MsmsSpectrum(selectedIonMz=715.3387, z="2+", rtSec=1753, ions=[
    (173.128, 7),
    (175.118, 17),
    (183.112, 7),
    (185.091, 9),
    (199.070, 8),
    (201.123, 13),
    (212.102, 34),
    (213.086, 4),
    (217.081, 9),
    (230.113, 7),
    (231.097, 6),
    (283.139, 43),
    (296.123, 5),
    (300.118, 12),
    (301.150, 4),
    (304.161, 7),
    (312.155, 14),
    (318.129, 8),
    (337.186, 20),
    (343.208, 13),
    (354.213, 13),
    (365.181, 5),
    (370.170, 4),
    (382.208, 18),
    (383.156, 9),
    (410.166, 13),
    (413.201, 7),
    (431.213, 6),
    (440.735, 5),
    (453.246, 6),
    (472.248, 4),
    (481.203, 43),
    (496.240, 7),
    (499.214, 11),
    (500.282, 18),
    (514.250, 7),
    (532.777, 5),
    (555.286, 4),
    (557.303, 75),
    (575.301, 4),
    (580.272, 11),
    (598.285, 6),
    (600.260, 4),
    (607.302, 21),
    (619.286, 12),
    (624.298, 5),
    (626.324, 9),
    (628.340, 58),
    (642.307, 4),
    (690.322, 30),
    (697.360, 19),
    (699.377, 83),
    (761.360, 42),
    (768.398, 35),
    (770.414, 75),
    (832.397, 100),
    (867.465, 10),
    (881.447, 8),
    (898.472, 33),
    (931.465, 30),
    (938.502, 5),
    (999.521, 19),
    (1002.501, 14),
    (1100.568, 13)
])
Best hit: ESPNAVAAAM(+15.99)EPAR (near certain, 99%)
PTMs: oxidation on M10 | Calculated mass: 1428.6667 Da | Precursor mass error: -2.7 ppm | Matched intensity: 48% | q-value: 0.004 | Neutral mass: 1428.663 Da | Specificity: one end was not made by the enzyme
What each peak is:
  175.118 y_1
  199.070 b_2-H2O
  217.081 b_2
  283.139 PNA internal
  296.123 b_3-H2O
  343.208 y_3
  370.170 SPNA internal
  382.208 PNAV internal
  410.166 b_4-H2O
  453.246 PNAVA internal
  472.248 y_4
  481.203 b_5-H2O
  499.214 b_5
  555.286 y_5-CH4SO
  575.301 y_12-CH4SO++
  580.272 b_6-H2O
  598.285 b_6
  607.302 y_12++
  619.286 y_5
  626.324 y_6-CH4SO
  642.307 y_13-NH3++
  690.322 y_6
  697.360 y_7-CH4SO
  761.360 y_7
  768.398 y_8-CH4SO
  832.397 y_8
  867.465 y_9-CH4SO
  931.465 y_9
  938.502 y_10-CH4SO
  1002.501 y_10

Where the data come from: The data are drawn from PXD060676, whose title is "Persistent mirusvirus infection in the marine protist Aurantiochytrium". Conditions of this sample: organism: Aurantiochytrium limacinum; strain: ATCC MYA-1381. The proteins had been digested by trypsin. These are HCD spectra acquired on Orbitrap Fusion Lumos.